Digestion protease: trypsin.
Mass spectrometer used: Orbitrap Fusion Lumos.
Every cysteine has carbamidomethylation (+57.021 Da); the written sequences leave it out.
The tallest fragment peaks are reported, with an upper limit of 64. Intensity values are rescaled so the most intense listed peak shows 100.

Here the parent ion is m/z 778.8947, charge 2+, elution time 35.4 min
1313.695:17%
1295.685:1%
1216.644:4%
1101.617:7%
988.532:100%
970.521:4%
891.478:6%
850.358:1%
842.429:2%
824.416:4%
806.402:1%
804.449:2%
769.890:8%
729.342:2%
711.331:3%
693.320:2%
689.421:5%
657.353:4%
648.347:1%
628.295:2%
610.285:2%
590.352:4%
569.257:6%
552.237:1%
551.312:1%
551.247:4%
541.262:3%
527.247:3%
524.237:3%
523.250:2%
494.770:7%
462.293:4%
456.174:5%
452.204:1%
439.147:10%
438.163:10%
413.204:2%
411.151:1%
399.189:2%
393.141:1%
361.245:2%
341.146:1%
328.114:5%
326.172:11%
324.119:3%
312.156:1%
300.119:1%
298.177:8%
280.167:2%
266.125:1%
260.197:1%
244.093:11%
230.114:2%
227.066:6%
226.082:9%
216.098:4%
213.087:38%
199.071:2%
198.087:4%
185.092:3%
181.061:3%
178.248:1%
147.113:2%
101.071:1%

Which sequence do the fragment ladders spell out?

A neutral mass of 1555.775 Da follows from the precursor at m/z 778.8947 with charge 2+.

Reading from the C-terminal end, the y series starts at water plus a proton (19.018):
y1 147.113: +128.095 = K
y2 260.197: +113.084 = L/I
y3 361.245: +101.048 = T
y4 462.293: +101.048 = T
y5 590.352: +128.059 = Q
y6 689.421: +99.069 = V
y7 804.449: +115.028 = D
y8 891.478: +87.029 = S
y9 988.532: +97.054 = P
y10 1101.617: +113.085 = L/I
y11 1216.644: +115.027 = D
y12 1313.695: +97.051 = P
How far from the last y ion to MH+? 243.09 = a mass that would fit D + Q, or E + N, or G + W

b fragments, read from the N-terminus, starting with one proton (1.007):
b2 244.093: +243.086 = a mass that would fit D + Q, or E + N, or G + W
b3 341.146: +97.053 = P
b4 456.174: +115.028 = D
b5 569.257: +113.083 = L/I

Partial sequence: (243.086 Da)PDLPSDVQTTLK. Mass does not tell L from I, so L stands for either.

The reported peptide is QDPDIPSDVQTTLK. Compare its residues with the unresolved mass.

The gap of 243.086 is QD, calculated 243.086.
Total: 1555.773 Da calculated, 1555.775 Da from the precursor.

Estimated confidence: 0.99
Assigned peaks:
ion	m/z
a1	101.071
y1	147.113
int PS	185.092
int DP	213.087
a2	216.098
b2-H2O	226.082
b2-NH3	227.066
int QT	230.114
b2	244.093
y2	260.197
int IPS-H2O	280.167
int IPS	298.177
int PSD	300.119
b3-NH3	324.119
int PDI	326.172
int DPD	328.114
b3	341.146
y3	361.245
int PSDV	399.189
int DIPS	413.204
b4-H2O	438.163
b4-NH3	439.147
b4	456.174
y4	462.293
y9(2+)	494.770
int PSDVQ	527.247
a5	541.262
b5-H2O	551.247
y10(2+)	551.312
b5	569.257
y5	590.352
int PSDVQT	628.295
y12-H2O(2+)	648.347
y12(2+)	657.353
y6	689.421
precursor-H2O(2+)	769.890
y7	804.449
b8-H2O	850.358
y8	891.478
y9-H2O	970.521
y9	988.532
y10	1101.617
y11	1216.644
y12-H2O	1295.685
y12	1313.695